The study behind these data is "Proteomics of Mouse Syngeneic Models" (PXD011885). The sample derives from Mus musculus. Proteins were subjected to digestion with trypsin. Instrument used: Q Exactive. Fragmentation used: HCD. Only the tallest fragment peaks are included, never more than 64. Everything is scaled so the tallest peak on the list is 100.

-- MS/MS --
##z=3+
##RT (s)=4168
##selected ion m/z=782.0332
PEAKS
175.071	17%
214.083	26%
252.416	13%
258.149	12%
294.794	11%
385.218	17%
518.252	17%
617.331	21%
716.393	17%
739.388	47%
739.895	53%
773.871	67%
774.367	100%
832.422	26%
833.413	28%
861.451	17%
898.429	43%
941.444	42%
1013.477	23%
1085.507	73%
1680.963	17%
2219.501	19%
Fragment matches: 518.252 (y4), 617.331 (y5 +V), 716.393 (y6 +V), 739.388 (y12^2), 832.422 (y14^2 +AD), 941.444 (y16^2 +SM), 1013.477 (y18^2 +GS), 1085.507 (y20^2 +GS), 175.071 (b2 +SS), 258.149 (y2-17), 385.218 (y3-18), 214.083 (b3-18), 739.895 (y12^2 13C)
Top hit: SSGSGSSMADERVDYVVVDQQK - 90%
Calculated mass: 2343.0649 Da
Mass error: +5.5 ppm
Intensity explained: 55%
Cleavages seen: 8 of 21
Source protein: GRB2-associated-binding protein 1 (Gab1, Q9QYY0)
Organism: Mus musculus
Measured neutral mass: 2343.078 Da
Order taken from the database: G3-S4, G5-S6, S7-M8, A9-D10, E11-V16, D19-K22